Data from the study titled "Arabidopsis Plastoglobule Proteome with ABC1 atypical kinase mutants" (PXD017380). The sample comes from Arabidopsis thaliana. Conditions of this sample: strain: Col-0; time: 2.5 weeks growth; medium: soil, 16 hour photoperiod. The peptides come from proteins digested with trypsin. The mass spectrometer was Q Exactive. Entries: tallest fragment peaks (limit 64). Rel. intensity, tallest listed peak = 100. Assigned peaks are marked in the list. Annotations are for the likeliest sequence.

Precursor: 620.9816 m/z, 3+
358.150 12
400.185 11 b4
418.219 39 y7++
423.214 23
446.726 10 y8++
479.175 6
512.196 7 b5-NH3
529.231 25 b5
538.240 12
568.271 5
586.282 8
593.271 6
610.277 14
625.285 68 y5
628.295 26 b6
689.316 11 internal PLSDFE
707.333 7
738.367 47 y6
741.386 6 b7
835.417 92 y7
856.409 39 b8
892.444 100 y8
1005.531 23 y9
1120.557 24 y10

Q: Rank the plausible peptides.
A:
* NGVEEVLDLGPLSDFEK (almost certain)

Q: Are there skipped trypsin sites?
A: Missed sites: 0.

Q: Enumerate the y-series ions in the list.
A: y5, y6, y7, y8, y9 and y10.

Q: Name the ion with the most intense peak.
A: mz=892.444; ion=y8; description=the last 8 residues (GPLSDFEK), charge 1+

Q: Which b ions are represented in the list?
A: b4, b5, b6, b7 and b8.